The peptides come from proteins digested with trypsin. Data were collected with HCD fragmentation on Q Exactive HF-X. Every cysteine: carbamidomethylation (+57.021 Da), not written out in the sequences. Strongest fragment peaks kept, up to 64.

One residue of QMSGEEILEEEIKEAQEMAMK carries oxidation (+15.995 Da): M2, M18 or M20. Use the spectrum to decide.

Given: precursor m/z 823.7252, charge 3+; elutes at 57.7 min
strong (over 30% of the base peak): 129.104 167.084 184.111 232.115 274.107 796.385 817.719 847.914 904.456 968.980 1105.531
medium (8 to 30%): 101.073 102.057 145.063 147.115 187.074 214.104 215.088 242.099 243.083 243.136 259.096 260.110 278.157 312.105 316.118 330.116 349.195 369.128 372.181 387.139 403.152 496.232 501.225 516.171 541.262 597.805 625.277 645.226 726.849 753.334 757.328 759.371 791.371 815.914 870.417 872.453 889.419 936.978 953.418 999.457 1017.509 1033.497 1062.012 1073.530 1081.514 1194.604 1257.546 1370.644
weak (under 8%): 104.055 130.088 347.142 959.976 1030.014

The site is M18, that is, QMSGEEILEEEIKEAQEM(ox)AMK. Localization to M18 is in line with y2 at 278.157 and y3 at 349.195; localization to M20 is not. The site that agrees with y14 2+ at 847.914, y16 2+ at 968.980 and y19 2+ at 1105.531 is M18 and not M2.

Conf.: 0.99
Assigned peaks: y1 +K 147.12, y2 +M 278.16, y3 +A 349.20, y4 +M(ox) 496.23, y5 +E 625.28, y6 +Q 753.33, y8 +EA 953.42, y9 +K 1081.51, y9 2+ 541.26, y10 +I 1194.60, y10 2+ 597.81, y12 2+ +EE 726.85, y13 2+ +E 791.37, y14 2+ +L 847.91, y15 2+ +I 904.46, y16 2+ +E 968.98, y17 2+ +E 1033.50, y18 2+ +G 1062.01, y19 2+ +S 1105.53, b2 +QM 260.11, b3 +S 347.14, y1-H2O 129.10, y1-NH3 130.09, y8-CH4SO 889.42, y13-CH4SO 2+ 759.37, y14-CH4SO 2+ 815.91, y15-CH4SO 2+ 872.45, y16-CH4SO 2+ 936.98, y16-H2O 2+ 959.98, y18-CH4SO 2+ 1030.01, y19-CH4SO 2+ 1073.53, b2-H2O 242.10, b2-NH3 243.08, b3-NH3 330.12, b4-NH3 387.14, b6-NH3 645.23, b7-H2O 757.33, b8-H2O 870.42, b9-H2O 999.46, b11-H2O 1257.55, b12-H2O 1370.64, a1 101.07, a2 232.12, p-H2O 3+ 817.72, SG internal 145.06, GE internal 187.07, EI internal 243.14, EE internal 259.10, SGE internal 274.11, GEE internal 316.12, EEI internal 372.18, SGEE internal 403.15, LEEE internal 501.23, E immonium 102.06, M immonium 104.06